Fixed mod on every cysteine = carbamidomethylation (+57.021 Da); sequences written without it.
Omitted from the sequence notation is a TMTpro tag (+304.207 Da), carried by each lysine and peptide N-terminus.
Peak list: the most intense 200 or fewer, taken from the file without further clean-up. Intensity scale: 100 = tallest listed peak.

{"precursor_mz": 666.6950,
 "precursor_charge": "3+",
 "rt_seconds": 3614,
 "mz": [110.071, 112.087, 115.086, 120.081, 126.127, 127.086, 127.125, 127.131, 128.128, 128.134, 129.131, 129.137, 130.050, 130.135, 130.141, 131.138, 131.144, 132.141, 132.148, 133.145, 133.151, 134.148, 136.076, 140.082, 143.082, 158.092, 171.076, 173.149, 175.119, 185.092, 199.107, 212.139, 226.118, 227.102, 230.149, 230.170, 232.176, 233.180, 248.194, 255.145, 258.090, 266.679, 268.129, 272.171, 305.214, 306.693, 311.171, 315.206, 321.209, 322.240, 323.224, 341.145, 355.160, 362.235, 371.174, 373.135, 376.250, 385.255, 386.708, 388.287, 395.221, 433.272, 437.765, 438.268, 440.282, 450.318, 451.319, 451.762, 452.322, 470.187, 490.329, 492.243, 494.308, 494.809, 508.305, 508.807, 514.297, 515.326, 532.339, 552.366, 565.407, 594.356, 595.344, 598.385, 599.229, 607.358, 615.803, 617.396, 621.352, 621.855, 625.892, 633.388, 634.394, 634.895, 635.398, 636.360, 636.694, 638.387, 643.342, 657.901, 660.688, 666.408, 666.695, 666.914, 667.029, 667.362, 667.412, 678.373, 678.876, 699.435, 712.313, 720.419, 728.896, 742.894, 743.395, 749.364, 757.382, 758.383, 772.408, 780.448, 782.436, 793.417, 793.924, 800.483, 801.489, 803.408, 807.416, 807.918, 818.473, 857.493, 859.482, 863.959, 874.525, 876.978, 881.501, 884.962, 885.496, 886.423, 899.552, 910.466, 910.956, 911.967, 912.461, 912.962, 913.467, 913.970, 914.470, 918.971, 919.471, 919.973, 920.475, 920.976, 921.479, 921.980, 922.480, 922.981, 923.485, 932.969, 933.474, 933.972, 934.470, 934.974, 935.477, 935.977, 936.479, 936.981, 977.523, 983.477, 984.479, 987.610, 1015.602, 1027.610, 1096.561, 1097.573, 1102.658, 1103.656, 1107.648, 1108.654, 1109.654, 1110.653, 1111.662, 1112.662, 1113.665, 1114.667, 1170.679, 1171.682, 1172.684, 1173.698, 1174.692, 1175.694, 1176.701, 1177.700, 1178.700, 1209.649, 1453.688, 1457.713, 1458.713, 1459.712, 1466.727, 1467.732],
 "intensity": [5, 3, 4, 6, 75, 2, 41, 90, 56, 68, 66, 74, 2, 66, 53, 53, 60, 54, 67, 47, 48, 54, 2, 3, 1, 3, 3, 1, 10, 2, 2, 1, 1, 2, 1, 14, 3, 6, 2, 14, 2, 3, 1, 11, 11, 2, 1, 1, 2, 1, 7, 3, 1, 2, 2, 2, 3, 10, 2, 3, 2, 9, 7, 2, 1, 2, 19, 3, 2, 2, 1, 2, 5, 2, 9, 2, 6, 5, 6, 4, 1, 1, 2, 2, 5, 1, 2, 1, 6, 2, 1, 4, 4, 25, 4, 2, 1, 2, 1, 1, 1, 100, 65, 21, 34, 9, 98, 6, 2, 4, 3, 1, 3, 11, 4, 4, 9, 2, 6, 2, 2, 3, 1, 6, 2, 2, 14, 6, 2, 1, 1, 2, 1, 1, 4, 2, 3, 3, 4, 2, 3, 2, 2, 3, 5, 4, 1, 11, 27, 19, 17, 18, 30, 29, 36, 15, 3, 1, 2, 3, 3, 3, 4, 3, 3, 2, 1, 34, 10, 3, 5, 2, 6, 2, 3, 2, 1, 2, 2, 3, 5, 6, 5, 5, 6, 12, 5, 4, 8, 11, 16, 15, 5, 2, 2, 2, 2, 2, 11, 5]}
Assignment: ARPCIIPENEEIPR - firm, 99%
Modifications: only the fixed ones | Chemical formula: C80[13C]7H145N23[15N]2O26S | Monoisotopic mass: 1997.0689 Da | Error: -2.9 ppm | Share of listed intensity explained: 62% | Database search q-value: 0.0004 | Protein's organism: Homo sapiens | Precursor neutral mass: 1997.063 Da | Order not shown by the fragments: none
Labelled peaks:
* 175.119 = y1+
* 272.171 = y2+
* 385.255 = y3+
* 514.297 = y4+
* 643.342 = y5+
* 757.382 = y6+
* 886.423 = y7+
* 983.477 = y8+
* 492.243 = y8++
* 1096.561 = y9+
* 1209.649 = y10+
* 1466.727 = y12+
* 376.250 = b1+
* 266.679 = b2++
* 315.206 = b3++
* 395.221 = b4++
* 451.762 = b5++
* 1015.602 = b6+
* 508.305 = b6++
* 1112.662 = b7+
* 621.352 = b8++
* 678.373 = b9++
* 742.894 = b10++
* 807.416 = b11++
* 863.959 = b12++
* 158.092 = y1-NH3+
* 255.145 = y2-NH3+
* 803.408 = y13-NH3++
* 515.326 = b2-NH3+
* 306.693 = b3-NH3++
* 772.408 = b4-NH3+
* 386.708 = b4-NH3++
* 885.496 = b5-NH3+
* 987.610 = a6+
* 660.688 = precursor-H2O+++
* 666.695 = precursor+++
* 341.145 = int. PEN
* 371.174 = int. PCI
* 373.135 = int. ENE
* 470.187 = int. PENE
* 599.229 = int. PENEE
* 712.313 = int. PENEEI
* 112.087 = Imm-R-NH3
* 305.214 = cleaved tag
* 126.127 = reporter ion
* 127.125 = reporter ion
* 127.131 = reporter ion
* 128.128 = reporter ion
* 128.134 = reporter ion
* 129.131 = reporter ion
* 129.137 = reporter ion
* 130.135 = reporter ion
* 130.141 = reporter ion
* 131.138 = reporter ion
* 131.144 = reporter ion
* 132.141 = reporter ion
* 132.148 = reporter ion
* 133.145 = reporter ion
* 133.151 = reporter ion
* 134.148 = reporter ion
* 508.807 = b6++ isotope
* 621.855 = b8++ isotope
* 667.029 = precursor+++ isotope
* 667.362 = precursor+++ 2nd isotope
* 678.876 = b9++ isotope
* 743.395 = b10++ isotope
* 758.383 = y6+ isotope
* 807.918 = b11++ isotope
* 984.479 = y8+ isotope
* 1097.573 = y9+ isotope
* 1113.665 = b7+ isotope
* 1114.667 = b7+ 2nd isotope
* 1467.732 = y12+ isotope

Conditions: The sample was prepared from Homo sapiens. Proteins were subjected to digestion with trypsin. MS2 spectra: HCD, acquired on Orbitrap Exploris 480.